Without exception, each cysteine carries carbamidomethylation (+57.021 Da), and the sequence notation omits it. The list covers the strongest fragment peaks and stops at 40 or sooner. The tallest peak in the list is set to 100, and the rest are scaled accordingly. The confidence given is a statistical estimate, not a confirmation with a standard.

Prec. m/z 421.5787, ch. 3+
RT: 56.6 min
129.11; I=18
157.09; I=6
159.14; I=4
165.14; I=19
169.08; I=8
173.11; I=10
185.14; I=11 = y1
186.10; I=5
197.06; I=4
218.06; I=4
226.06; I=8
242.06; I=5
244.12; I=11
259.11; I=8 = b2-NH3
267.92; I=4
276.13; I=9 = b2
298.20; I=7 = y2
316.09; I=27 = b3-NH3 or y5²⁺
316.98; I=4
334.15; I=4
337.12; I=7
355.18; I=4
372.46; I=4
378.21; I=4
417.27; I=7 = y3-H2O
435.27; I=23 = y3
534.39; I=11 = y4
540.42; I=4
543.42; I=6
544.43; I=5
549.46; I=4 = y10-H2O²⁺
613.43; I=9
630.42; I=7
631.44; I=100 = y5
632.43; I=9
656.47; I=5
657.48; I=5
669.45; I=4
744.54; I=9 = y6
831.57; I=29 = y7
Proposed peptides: {"FQGVSLPVHLR(+10)": "99%"}
Modified residues: a heavy SILAC label on R11; Chemical formula: C52[13C]6H93N13[15N]4O14; Monoisotopic mass: 1261.7171 Da; Mass error: -2.2 ppm; Share of listed intensity explained: 57%; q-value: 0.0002; Protein's organism: Homo sapiens

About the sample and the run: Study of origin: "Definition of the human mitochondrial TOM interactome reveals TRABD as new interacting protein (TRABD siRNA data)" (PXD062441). Sample organism: Homo sapiens. The study maps the human mitochondrial TOM complex interactome and identifies TRABD as a new interactor. In this dataset, HEK293 cells were treated with TRABD siRNA or non-targeting siRNA, SILAC labelled, and lysates were mixed to measure the effect of TRABD knockdown on the cellular proteome, in four biological replicates with a label switch. The sample: strain: HEK293 Flp-In T-REx; material: whole cell lysate; medium: SILAC DMEM high glucose with 10% dialyzed FBS; time: 72 h after siRNA transfection; silac mix: TRABD siRNA versus non-targeting siRNA. Digestion: trypsin. The instrument in this experiment was Orbitrap Ascend; ions were fragmented by HCD. Low-resolution MS/MS; allow 0.5 m/z on fragment masses.